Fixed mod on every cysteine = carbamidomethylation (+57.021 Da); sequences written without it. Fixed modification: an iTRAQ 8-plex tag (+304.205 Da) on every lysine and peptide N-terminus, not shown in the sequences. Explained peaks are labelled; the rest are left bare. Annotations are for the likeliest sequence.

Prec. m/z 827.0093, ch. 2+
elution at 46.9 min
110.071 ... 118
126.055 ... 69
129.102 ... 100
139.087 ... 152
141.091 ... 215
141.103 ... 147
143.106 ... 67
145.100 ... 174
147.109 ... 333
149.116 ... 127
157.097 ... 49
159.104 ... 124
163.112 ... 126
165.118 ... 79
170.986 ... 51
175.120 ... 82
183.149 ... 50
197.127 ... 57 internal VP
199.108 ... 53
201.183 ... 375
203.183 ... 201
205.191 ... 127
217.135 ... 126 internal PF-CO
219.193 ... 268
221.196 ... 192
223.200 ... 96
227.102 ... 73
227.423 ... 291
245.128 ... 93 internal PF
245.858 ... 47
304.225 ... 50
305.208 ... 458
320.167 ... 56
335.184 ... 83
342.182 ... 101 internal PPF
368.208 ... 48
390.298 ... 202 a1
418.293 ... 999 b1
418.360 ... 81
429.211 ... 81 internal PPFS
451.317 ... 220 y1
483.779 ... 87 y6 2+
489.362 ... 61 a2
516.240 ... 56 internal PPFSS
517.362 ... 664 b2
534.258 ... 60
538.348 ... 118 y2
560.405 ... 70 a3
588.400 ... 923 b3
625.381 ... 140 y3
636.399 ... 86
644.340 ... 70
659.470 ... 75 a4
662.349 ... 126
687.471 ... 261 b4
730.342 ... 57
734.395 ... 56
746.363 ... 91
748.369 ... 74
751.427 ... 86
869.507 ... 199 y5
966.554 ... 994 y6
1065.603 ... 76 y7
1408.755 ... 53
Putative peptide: IVAVPPFSSK - 99%
Modifications: only the fixed ones
Mass error: -5.0 ppm
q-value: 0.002

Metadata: Organism: Capra hircus. Digest: trypsin. Instrument = Q Exactive HF.